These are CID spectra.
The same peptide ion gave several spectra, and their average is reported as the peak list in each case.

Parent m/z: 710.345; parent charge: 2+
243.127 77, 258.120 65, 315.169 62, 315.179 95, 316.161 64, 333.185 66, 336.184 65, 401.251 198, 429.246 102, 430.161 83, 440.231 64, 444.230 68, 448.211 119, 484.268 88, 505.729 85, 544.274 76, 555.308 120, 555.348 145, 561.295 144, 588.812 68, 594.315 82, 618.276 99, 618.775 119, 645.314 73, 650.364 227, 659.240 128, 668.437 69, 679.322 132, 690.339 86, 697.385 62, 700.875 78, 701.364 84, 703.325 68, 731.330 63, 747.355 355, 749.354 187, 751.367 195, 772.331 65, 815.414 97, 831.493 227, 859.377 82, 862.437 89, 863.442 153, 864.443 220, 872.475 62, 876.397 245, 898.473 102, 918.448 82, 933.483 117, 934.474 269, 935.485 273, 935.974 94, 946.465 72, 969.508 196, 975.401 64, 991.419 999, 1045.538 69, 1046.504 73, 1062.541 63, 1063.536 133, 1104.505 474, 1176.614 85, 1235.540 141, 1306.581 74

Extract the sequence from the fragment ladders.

The neutral mass calculated from the precursor m/z 710.345 and charge 2+ is 1418.675 Da.

y series, C-terminal residue first, counted from water plus a proton (19.018):
y2 333.185: +314.167 = tentatively K + W, order unknown
y3 448.211: +115.026 = D
y4 561.295: +113.084 = L/I
y5 690.339: +129.044 = E
y6 747.355: +57.016 = G
y7 876.397: +129.042 = E
y8 991.419: +115.022 = D
y9 1104.505: +113.086 = L/I
y10 1235.540: +131.035 = M
y11 1306.581: +71.041 = A
Step from the last y ion to MH+: 113.10 = L/I

b ions in order from the N-terminus, measured from a proton (1.007):
b 316.161: +315.154 = residues left unassigned
b 429.246: +113.085 = L/I
b 544.274: +115.028 = D
b 859.377: +315.103 = tentatively E + W, order unknown

From these steps alone: LAMLDEGELD[gap 314.167]. Each L may be isoleucine.

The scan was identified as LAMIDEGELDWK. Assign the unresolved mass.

- WK: calculated 314.174, observed 314.167
Its calculated mass is 1418.675 Da, and the precursor gives 1418.675.

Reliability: 99%
Matched peaks:
- y2, 333.185
- y3, 448.211
- y4, 561.295
- y5, 690.339
- y6, 747.355
- y7, 876.397
- y8, 991.419
- y9, 1104.505
- y10, 1235.540
- y10++, 618.276
- y11, 1306.581
- b3, 316.161
- b4, 429.246
- b5, 544.274
- b8, 859.377
- y2-H2O, 315.179
- a4, 401.251
- y10++ isotope, 618.775